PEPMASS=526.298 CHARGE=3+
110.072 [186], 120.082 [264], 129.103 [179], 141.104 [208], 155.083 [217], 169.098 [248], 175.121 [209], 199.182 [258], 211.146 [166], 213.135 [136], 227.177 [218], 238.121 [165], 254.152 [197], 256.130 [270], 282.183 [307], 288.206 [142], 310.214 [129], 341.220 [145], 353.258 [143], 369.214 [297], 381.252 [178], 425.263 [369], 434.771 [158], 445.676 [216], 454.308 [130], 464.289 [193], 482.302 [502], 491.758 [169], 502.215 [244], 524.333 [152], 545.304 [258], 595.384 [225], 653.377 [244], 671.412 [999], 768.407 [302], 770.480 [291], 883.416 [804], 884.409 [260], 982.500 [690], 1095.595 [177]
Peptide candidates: {"PGTILIVDDEVHIR": "high, 99%"}
Chemical formula: C70H117N19O22
Calculated monoisotopic mass: 1575.8621 Da
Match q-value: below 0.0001
Neutral mass: 1575.872 Da
Order not fixed by the main ion series: P1-G2
Identified fragments:
| m/z | ion |
|---|---|
| 883.416 | y7 |
| 982.500 | y8 |
| 482.302 | b5 |
| 425.263 | y3 |
| 768.407 | y6 |
| 369.214 | b4 |
| 256.130 | b3 |
| 199.182 | internal IL-CO |
| 653.377 | y5 |
| 595.384 | b6 |
| 227.177 | internal IL |
| 155.083 | b2 |
| 175.121 | y1 |
| 254.152 | y4-NH3(2+) |
| 464.289 | b5-H2O |
| 110.072 | imm. H |
| 1095.595 | y9 |
| 491.758 | y8(2+) |
| 238.121 | b3-H2O |
| 524.333 | y4 |
| 341.220 | a4 |
| 288.206 | y2 |
| 213.135 | y3(2+) |
| 454.308 | a5 |

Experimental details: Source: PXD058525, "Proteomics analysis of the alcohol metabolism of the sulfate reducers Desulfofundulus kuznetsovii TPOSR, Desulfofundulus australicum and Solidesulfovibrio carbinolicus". Experimental condition: material: cells; genotype: wild type; treatment: electron donor: methanol; dose: 20 mM; medium: sulfate basal medium with cobalt and vitamin B12; time: mid-exponential phase. Digestion of the proteins employed trypsin. Which instrument and fragmentation? Orbitrap Exploris 480 and HCD.